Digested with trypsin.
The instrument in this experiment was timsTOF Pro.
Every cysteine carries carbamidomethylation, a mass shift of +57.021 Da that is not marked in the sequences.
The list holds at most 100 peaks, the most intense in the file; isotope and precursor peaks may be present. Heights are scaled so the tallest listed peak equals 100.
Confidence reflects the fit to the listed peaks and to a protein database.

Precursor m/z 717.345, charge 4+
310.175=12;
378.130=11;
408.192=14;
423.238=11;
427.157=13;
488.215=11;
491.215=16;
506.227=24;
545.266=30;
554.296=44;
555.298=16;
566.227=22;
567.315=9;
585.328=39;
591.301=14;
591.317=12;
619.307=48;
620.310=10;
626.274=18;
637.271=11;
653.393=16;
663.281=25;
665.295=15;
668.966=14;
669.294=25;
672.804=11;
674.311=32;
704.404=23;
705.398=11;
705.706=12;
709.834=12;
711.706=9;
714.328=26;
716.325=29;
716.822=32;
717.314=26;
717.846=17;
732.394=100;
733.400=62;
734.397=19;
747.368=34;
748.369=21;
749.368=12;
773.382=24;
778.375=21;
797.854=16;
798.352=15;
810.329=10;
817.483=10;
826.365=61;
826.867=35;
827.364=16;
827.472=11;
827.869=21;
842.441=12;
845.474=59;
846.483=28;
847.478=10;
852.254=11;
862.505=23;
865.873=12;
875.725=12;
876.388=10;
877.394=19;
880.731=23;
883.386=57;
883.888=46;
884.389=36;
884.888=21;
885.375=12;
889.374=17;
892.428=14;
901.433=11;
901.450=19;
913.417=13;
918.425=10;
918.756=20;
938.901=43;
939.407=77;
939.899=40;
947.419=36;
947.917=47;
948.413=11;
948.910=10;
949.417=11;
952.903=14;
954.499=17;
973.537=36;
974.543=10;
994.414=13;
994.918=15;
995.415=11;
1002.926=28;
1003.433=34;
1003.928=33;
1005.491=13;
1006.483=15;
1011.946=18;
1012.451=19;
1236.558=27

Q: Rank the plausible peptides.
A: IIKDDFLQQNGYSSHDKYCPFYK
Confidence: almost certain

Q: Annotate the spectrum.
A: y2 310.175, y4 554.296, y5 714.328, y6 877.394, y7 1005.491, y10(2+) 672.804, y12(2+) 797.854, y13(2+) 826.365, y14(2+) 883.386, y15(2+) 947.419, y21(3+) 880.731, y22(3+) 918.425, b5 585.328, b6 732.394, b7 845.474, b7(2+) 423.238, b8 973.537, y15-NH3(2+) 938.901, y16-NH3(2+) 1002.926, b5-H2O 567.315, b7-H2O 827.472, a6 704.404, a7 817.483, internal DDF 378.130, internal PFY 408.192, internal SSHD 427.157, internal DDFL 491.215, internal KDDF 506.227, y4 M+1 555.298, b6 M+1 733.400, b6 M+2 734.397, y12(2+) M+1 798.352, y13(2+) M+1 826.867, y13(2+) M+2 827.364, y13(2+) M+3 827.869, b7 M+1 846.483, y14(2+) M+1 883.888, y14(2+) M+2 884.389, y14(2+) M+3 884.888, y22(3+) M+1 918.756, y15-NH3(2+) M+1 939.407, y15(2+) M+1 947.917, y15(2+) M+2 948.413, y15(2+) M+3 948.910, b8 M+1 974.543, y16-NH3(2+) M+1 1003.433, y16-NH3(2+) M+2 1003.928

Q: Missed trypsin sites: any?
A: Missed cleavage count: 2; located after K3 and K17.

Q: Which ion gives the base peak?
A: The signal at m/z 732.394 corresponds to b6, namely the first 6 residues (IIKDDF), charge 1+.

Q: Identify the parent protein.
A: H(+)-transporting two-sector ATPase (EDS130_LOCUS19139, A0A814Z1M9, Adineta ricciae), residues 515 to 537; the same sequence is also encoded elsewhere (other genes: 1).

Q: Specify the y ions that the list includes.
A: y2, y4, y5, y6, y7, y10, y12, y13, y14, y15, y21 and y22.